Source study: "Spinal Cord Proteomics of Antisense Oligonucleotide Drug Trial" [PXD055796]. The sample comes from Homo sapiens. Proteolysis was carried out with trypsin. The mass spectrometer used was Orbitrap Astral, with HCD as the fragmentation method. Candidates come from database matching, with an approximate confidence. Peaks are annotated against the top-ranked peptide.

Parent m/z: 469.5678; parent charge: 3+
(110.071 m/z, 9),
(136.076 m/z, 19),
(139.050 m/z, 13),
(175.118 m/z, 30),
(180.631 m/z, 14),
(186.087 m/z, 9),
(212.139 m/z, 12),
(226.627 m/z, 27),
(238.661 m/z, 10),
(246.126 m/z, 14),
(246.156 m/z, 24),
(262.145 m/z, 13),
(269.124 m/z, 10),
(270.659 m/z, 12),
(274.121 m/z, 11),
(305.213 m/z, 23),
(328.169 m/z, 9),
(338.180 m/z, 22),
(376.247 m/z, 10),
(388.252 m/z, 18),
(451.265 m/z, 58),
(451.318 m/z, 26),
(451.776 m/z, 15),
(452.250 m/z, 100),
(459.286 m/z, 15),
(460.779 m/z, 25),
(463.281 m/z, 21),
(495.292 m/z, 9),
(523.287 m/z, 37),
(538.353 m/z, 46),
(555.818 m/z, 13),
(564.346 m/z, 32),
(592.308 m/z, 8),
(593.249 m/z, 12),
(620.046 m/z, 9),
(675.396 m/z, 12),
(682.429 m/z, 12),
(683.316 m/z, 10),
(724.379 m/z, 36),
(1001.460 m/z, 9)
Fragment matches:
175.118  y1 +R
338.180  y2 +Y
451.265  y3 +L
564.346  y4 +L
724.379  y5 +C[Carbamidomethyl]
452.250  b1 +[TMTpro]-M[Oxidation]
523.287  b2 +A
683.316  b3 +C[Carbamidomethyl]
459.286  b2-CH4SO
495.292  a2
246.126  C[Carbamidomethyl]L-CO internal
274.121  C[Carbamidomethyl]L internal
136.076  imm(Y)
305.213  intact tag
Sequence: [TMTpro]-M[Oxidation]AC[Carbamidomethyl]C[Carbamidomethyl]LLYR
Estimated probability: 0.99
Chemical formula: C53[13C]7H100N14[15N]2O16S3
Calculated mass: 1405.6841 Da
Error: -1.8 ppm
Share of listed intensity explained: 51%
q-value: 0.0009
Measured neutral mass: 1405.682 Da
Peptide ends: one end was not made by the enzyme